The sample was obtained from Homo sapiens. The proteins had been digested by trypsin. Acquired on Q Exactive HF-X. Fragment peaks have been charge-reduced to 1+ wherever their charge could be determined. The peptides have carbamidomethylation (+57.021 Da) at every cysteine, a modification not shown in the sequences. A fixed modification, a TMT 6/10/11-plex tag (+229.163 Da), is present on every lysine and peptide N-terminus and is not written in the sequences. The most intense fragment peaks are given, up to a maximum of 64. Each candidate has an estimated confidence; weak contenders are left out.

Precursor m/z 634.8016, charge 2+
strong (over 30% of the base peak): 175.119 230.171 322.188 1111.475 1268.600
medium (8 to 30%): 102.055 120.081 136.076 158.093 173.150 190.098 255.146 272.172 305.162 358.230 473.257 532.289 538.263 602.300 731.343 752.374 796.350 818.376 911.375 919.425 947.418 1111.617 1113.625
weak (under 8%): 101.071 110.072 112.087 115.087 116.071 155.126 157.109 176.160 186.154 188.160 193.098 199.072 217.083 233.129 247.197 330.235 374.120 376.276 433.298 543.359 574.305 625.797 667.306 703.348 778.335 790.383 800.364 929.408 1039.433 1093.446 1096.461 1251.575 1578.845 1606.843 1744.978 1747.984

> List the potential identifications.
1. QDEESEFR - 99%

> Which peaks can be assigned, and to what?
m/z 101.071: Q immonium
m/z 102.055: E immonium
m/z 112.087: R-NH3 immonium
m/z 120.081: F immonium
m/z 157.109: y1-H2O
m/z 158.093: y1-NH3
m/z 175.119: y1
m/z 199.072: internal-ES-H2O
m/z 217.083: internal-ES
m/z 230.171: intact tag
m/z 305.162: y2-NH3
m/z 322.188: y2
m/z 330.235: a1
m/z 358.230: b1
m/z 374.120: internal-DEE
m/z 473.257: b2
m/z 538.263: y4
m/z 574.305: a3
m/z 602.300: b3
m/z 625.797: precursor-H2O++
m/z 667.306: y5
m/z 703.348: a4
m/z 731.343: b4
m/z 778.335: y6-H2O
m/z 790.383: a5
m/z 796.350: y6
m/z 800.364: b5-H2O
m/z 818.376: b5
m/z 911.375: y7
m/z 919.425: a6
m/z 929.408: b6-H2O
m/z 947.418: b6
m/z 1268.600: precursor

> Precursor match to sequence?
theoretical_mz=634.8015; error=+0.2 ppm.

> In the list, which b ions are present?
b1, b2, b3, b4, b5 and b6.